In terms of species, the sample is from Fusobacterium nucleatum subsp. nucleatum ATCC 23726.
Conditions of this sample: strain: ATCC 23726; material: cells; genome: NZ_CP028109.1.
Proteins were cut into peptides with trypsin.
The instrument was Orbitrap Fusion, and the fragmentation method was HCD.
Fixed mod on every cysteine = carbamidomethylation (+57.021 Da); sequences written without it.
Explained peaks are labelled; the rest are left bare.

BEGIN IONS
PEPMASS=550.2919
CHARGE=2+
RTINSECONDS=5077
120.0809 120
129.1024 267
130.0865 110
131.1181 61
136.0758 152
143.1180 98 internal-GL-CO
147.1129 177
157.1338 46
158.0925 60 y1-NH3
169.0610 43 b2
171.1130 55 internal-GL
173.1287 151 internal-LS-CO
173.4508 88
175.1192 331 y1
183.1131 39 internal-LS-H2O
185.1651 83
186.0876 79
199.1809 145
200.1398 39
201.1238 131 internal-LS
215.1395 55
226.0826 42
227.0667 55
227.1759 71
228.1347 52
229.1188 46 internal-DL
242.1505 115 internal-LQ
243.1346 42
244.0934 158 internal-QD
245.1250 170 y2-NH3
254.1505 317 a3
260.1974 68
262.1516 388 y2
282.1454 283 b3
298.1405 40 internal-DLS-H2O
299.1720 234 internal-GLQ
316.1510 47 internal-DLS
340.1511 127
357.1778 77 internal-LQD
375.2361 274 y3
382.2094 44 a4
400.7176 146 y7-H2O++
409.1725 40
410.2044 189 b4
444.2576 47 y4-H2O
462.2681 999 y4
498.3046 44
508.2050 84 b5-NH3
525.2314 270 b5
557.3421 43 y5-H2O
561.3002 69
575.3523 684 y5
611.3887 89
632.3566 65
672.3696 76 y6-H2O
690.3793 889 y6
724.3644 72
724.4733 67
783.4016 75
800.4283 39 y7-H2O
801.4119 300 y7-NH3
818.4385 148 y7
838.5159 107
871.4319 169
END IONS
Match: (pyro)-QGLQDLSISR, very high
Modified residues: cyclisation to pyroglutamate on the N-terminus | Molecular formula: C46H78N14O17 | Theoretical neutral mass: 1098.5669 Da | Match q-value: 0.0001 | Species: Fusobacterium nucleatum | Precursor neutral mass: 1098.569 Da | Residues the ladder does not order: Q1-G2